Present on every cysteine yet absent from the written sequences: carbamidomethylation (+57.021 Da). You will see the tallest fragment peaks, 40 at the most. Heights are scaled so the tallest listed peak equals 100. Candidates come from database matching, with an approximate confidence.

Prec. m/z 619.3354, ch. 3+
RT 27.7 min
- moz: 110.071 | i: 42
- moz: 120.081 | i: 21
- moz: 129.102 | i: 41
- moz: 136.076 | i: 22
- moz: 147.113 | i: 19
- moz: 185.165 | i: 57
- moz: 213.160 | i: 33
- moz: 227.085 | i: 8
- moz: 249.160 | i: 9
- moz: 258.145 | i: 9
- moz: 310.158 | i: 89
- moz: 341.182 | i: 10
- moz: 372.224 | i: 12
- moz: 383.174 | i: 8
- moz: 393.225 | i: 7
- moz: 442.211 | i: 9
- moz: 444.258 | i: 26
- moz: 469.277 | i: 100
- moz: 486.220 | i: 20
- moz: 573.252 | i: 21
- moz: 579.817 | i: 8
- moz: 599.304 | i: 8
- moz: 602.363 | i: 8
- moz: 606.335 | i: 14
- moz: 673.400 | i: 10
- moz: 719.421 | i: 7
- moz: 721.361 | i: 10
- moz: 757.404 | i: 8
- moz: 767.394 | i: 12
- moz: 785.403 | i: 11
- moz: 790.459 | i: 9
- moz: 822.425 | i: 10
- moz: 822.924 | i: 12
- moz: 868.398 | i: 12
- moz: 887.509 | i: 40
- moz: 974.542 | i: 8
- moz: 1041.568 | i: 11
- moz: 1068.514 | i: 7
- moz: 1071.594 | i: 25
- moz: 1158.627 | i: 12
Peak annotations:
ion	m/z
y1 +K	147.113
y3 +PQ	372.224
y4 +P	469.277
y5 +H	606.335
y6 +L	719.421
y7 +A	790.459
y8 +P	887.509
y8(2+)	444.258
y9 +S	974.542
y10 +P	1071.594
y11 +S	1158.627
y11(2+)	579.817
y13(2+) +MK[Biotin]	822.425
b2 +VL	213.160
b5 +MK[Biotin]S	785.403
y1-H2O	129.102
y2-NH3	258.145
b5-H2O	767.394
a2	185.165
K[Biotin]S internal	442.211
MK[Biotin] internal	486.220
MK[Biotin]S internal	573.252
LMK[Biotin] internal	599.304
H immonium	110.071
y13(2+) iso1	822.924
Candidate: VLMK[Biotin]SPSPALHPPQK
Confidence in the match: 85%
Modifications: biotinylation on K4
Formula: C84H138N22O21S2
Calculated monoisotopic mass: 1854.9848 Da
Error: -0.2 ppm
Matched intensity: 70%
Bond coverage: 11 of 14
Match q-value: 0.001
Neutral mass: 1854.984 Da
Residues the ladder does not order: V1-L2, M3-K4, P13-Q14

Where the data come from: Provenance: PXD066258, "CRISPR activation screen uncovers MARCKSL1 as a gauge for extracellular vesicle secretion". The biological material was derived from Homo sapiens. The proteins were cleaved with trypsin. MS/MS fragmentation: HCD.